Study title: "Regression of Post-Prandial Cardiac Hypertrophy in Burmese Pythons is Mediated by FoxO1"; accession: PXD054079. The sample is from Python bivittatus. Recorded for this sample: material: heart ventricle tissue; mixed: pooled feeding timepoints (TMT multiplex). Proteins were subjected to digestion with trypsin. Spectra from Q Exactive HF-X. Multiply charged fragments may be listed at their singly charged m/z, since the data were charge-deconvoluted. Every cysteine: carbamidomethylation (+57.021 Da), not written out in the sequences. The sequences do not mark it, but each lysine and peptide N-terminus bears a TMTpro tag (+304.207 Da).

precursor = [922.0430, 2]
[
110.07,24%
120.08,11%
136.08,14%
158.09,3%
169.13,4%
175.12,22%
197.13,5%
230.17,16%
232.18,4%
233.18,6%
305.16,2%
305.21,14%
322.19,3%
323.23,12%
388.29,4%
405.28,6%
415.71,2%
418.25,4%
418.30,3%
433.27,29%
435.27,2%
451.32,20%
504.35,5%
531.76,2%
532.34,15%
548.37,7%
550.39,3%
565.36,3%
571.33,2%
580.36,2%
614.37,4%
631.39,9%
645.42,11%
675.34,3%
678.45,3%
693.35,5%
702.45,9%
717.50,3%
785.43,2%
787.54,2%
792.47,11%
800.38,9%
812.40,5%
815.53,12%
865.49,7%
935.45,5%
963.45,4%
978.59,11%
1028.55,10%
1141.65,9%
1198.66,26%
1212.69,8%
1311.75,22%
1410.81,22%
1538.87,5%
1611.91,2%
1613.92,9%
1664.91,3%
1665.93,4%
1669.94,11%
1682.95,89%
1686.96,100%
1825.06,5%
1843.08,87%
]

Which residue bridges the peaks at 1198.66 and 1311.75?
The interval measures 113.09 and matches leucine or isoleucine (L/I), residue mass 113.08.

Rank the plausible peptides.
QVLGLYYAPVLFR
Probability correct: 0.99
Other contenders: none close

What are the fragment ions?
175.12,y1 +R
322.19,y2 +F
435.27,y3 +L
631.39,y5 +PV
865.49,y7 +YA
1028.55,y8 +Y
1198.66,y10 +GL
1311.75,y11 +L
1410.81,y12 +V
433.27,b1 +Q
532.34,b2 +V
645.42,b3 +L
702.45,b4 +G
815.53,b5 +L
978.59,b6 +Y
1141.65,b7 +Y
1212.69,b8 +A
158.09,y1-NH3
305.16,y2-NH3
418.25,y3-NH3
614.37,y5-NH3
405.28,a1
504.35,a2
787.54,a5
1843.08,precursor
120.08,immonium F
136.08,immonium Y
305.21,cleaved tag